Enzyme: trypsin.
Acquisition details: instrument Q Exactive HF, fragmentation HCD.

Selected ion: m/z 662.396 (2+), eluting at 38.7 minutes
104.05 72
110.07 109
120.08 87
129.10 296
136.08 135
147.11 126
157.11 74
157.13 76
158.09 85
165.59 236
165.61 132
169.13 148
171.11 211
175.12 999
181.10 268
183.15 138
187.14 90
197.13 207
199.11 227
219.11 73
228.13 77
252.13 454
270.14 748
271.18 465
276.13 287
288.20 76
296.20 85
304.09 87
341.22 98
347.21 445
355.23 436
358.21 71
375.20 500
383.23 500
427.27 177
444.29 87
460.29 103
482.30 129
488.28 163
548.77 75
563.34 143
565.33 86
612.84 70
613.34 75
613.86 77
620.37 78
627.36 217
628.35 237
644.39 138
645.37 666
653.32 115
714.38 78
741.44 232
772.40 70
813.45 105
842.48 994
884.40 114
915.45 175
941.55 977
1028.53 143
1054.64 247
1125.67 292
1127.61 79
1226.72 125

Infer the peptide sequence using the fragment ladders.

Charge 2+ and m/z 662.396 put the neutral mass of the precursor at 1322.777 Da.

y ladder from the C-terminus, baseline water + proton = 19.018:
y1 147.11: +128.09 = K
y3 358.21: +211.10 = a gap that could be N + P
y5 628.35: +270.14 = a gap that could be N + R
y6 741.44: +113.09 = L/I
y7 842.48: +101.04 = T
y8 941.55: +99.07 = V
y9 1054.64: +113.09 = L/I
y10 1125.67: +71.03 = A
y11 1226.72: +101.05 = T
Last y -> MH+ (whole peptide): 97.06 = P

b-ion ladder, read starting at the N-terminus, from a single proton (1.007):
b2 199.11: +198.10 = a gap that could be P + T
b3 270.14: +71.03 = A
b4 383.23: +113.09 = L/I
b5 482.30: +99.07 = V

Partial sequence: PTALVTL<gap 270.14><gap 211.10>K. L = Leu or Ile.

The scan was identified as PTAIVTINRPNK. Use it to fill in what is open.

- NR: calculated 270.144, observed 270.14
- PN: calculated 211.096, observed 211.10
Its calculated mass is 1322.767 Da, and the precursor gives 1322.777.

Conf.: very high, 99%
Assigned peaks:
842.48,y7
941.55,y8
270.14,b3
383.23,b4
252.13,b3-H2O
355.23,a4
129.10,y1-H2O
1125.67,y10
181.10,b2-H2O
1054.64,y9
628.35,y5
741.44,y6
199.11,b2
171.11,a2
563.34,y10²⁺
482.30,b5
147.11,y1
1226.72,y11
565.33,b6-H2O
228.13,internal IN
613.86,y11²⁺
358.21,y3